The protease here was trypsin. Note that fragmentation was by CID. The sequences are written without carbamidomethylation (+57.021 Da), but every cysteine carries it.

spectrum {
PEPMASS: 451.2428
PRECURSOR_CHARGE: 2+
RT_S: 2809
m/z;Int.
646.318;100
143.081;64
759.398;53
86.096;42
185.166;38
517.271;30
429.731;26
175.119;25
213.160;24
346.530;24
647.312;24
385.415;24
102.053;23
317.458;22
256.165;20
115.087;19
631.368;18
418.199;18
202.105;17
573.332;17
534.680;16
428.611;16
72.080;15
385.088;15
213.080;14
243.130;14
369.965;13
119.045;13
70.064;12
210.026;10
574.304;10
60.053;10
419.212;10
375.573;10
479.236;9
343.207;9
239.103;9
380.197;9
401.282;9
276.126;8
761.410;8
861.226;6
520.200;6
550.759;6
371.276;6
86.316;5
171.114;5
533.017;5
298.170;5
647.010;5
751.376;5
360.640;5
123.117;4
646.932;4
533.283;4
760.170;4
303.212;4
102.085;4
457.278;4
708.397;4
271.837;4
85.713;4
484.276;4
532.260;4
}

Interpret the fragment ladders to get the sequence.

The 2+ precursor at m/z 451.2428 corresponds to a neutral mass of 900.471 Da.

Reading from the C-terminal end, the y series starts at water plus a proton (19.018):
y1 175.119: +156.101 = R
y3 418.199: +243.080 = perhaps D + Q, or E + N (order unknown)
y4 517.271: +99.072 = V
y5 646.318: +129.047 = E
y6 759.398: +113.080 = L/I
From the last y ion up to MH+: 142.08 = perhaps A + A

b series | from N-terminus | start H+ (1.007):
b? 143.081: +142.074 = perhaps A + A
b? 256.165: +113.084 = L/I
b? 484.276: +228.111 = perhaps D + L/I, or E + V, or M + P (order unknown)
Between the last b ion and the whole peptide (MH+ - H2O): 399.19 = a stretch that the mass alone does not identify

Putting the steps together: <142.074>LEV<243.080>R. This is not a full sequence. L is written for L/I.

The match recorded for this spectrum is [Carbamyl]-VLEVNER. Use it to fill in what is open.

- [Carbamyl]-V: calculated 142.074, observed 142.074
- NE: calculated 243.086, observed 243.080
Its calculated mass is 900.466 Da, and the precursor gives 900.471.

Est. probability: 0.85
Labelled peaks:
m/z 175.12: y_1
m/z 418.20: y_3
m/z 517.27: y_4
m/z 646.32: y_5
m/z 759.40: y_6
m/z 380.20: y_6²⁺
m/z 143.08: b_1
m/z 256.17: b_2
m/z 484.28: b_4
m/z 115.09: a_1
m/z 72.08: imm. V
m/z 86.10: imm. L/I
m/z 102.05: imm. E